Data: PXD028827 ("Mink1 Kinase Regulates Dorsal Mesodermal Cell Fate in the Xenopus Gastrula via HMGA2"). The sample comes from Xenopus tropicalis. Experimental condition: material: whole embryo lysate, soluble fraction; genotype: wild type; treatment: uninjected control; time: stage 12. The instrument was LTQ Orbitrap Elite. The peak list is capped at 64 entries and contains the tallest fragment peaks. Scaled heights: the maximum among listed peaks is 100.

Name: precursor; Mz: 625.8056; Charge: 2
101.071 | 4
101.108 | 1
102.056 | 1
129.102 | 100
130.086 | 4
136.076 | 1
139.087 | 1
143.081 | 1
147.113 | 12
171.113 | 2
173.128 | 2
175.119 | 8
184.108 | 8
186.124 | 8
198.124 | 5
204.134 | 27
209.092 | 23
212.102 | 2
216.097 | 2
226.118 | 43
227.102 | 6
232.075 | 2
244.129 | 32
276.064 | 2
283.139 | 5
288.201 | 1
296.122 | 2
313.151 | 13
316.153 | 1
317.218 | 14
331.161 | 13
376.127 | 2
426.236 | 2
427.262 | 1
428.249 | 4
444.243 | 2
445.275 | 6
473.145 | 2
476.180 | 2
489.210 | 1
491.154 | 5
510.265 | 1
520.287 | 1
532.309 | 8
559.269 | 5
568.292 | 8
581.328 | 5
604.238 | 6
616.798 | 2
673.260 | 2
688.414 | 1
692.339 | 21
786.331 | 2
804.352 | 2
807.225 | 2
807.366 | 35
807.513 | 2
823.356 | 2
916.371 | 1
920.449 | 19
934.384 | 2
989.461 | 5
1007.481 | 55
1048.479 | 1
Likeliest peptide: DKSIDC[+57.0215]SQLGK
Assignment confidence: 99%
Lower-ranked matches: -
Modified residues: carbamidomethylation on C6 | Elemental formula: C50H87N15O20S | Theoretical neutral mass: 1249.5973 Da | Mass error: -0.5 ppm | Backbone bonds with an ion: 10 of 10 | Order taken from the database: none
Assigned peaks: imm. Q 101.071; imm. K 101.108; y1-H2O 129.102; y1-NH3 130.086; y1 147.113; internal LG 171.113; y2-H2O 186.124; y2 204.134; internal SQ 216.097; b2-H2O 226.118; b2-NH3 227.102; b2 244.129; internal DC[+57.0215] 276.064; b3-H2O 313.151; internal SID 316.153; y3 317.218; b3 331.161; internal C[+57.0215]SQ 376.127; b4-H2O 426.236; y4-H2O 427.262; y4-NH3 428.249; b4 444.243; y4 445.275; internal SIDC[+57.0215] 476.180; internal C[+57.0215]SQL 489.210; internal DC[+57.0215]SQ 491.154; y5 532.309; b5 559.269; y10++ 568.292; parent-H2O++ 616.798; y6 692.339; y7 807.366; y8 920.449; b8 934.384; y9 1007.481